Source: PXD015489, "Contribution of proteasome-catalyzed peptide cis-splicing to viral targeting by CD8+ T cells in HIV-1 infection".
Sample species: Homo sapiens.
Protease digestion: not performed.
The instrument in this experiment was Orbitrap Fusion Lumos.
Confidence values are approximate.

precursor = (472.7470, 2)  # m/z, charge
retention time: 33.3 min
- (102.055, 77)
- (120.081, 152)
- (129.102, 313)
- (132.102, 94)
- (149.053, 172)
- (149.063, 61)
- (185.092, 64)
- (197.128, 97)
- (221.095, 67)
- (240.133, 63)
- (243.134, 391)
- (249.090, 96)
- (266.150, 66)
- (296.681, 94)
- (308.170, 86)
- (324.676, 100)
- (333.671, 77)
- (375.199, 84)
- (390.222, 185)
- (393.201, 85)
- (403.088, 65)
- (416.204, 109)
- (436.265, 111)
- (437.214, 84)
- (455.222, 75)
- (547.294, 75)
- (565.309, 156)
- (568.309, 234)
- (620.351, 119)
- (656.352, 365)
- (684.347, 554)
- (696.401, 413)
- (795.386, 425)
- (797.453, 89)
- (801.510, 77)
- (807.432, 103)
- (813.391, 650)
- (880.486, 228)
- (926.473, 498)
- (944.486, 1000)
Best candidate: M[+15.9949]TKLGHEL
Match probability: 99%
Modifications: oxidation on M1
Formula: C40H69N11O13S
Calculated monoisotopic mass: 943.4797 Da
Explained intensity: 68%
Bond coverage: 7 of 7
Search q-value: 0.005
Protein match: HAUS augmin-like complex subunit 7 (HAUS7, Q99871)
Organism: Homo sapiens
Residues the ladder does not order: none
Marked peaks:
mz,ion
102.055,imm(E)
132.102,y1
185.092,b2-CH4SO
221.095,a2
243.134,y2-H2O
249.090,b2
308.170,int. LGH
333.671,b6-H2O++
390.222,y7-H2O++
436.265,int. KLGH
437.214,y4-H2O
455.222,y4
547.294,b5
568.309,y5
620.351,b6-CH4SO
656.352,a6
684.347,b6
696.401,y6
795.386,b7-H2O
797.453,y7
813.391,b7
944.486,p